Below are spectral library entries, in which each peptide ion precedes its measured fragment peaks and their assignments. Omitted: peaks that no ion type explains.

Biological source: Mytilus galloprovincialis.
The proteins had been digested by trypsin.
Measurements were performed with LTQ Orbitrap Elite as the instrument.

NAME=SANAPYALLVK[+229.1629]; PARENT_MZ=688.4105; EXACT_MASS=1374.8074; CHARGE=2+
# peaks
(136.0758 24) immonium Y
(159.0764 44) b2
(230.1700 100) whole tag
(273.1194 52) b3
(332.1601 87) int. APY
(344.1560 12) b4
(348.1916 8) int. YAL
(376.2757 95) y1
(403.1957 9) int. APYA
(475.3436 76) y2
(588.4282 82) y3
(701.5121 39) y4
(772.5474 39) y5
(935.6089 22) y6
(1032.6621 26) y7
Assignment confidence: secure